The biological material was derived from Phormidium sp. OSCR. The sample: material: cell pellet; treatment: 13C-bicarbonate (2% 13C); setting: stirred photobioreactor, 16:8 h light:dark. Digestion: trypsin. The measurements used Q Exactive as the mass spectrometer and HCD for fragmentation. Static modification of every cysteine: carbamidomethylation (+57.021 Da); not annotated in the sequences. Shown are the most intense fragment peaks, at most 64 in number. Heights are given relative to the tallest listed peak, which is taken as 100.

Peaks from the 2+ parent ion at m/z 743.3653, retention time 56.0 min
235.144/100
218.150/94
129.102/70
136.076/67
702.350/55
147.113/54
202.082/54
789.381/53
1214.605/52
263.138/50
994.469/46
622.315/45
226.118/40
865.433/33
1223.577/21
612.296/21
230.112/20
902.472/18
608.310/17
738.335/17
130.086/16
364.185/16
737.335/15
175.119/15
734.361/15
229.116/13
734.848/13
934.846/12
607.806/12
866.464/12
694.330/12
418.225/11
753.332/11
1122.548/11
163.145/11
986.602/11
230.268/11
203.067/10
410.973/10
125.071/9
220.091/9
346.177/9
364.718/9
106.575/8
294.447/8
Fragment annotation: 147.113 [y1 +K], 218.150 [y2 +A], 418.225 [y4 +AE], 622.315 [y6 +GF], 737.335 [y7 +D], 865.433 [y8 +K], 994.469 [y9 +E], 1122.548 [y10 +Q], 1223.577 [y11 +T], 612.296 [y11++], 263.138 [b2 +VY], 364.185 [b3 +T], 129.102 [y1-H2O], 130.086 [y1-NH3], 346.177 [b3-H2O], 235.144 [a2], 734.361 [precursor-H2O++], 734.848 [precursor-NH3++], 230.112 [int. TQ], 136.076 [Imm-Y]
Likeliest peptide: VYTQEKDGFAEAK
Confidence: confident
Mods: none | Formula: C66H100N16O23 | Calculated monoisotopic mass: 1484.7147 Da | Precursor mass error: +0.9 ppm | Explained intensity: 60% | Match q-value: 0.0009 | Order not fixed by the main ion series: V1-Y2, G8-F9, A10-E11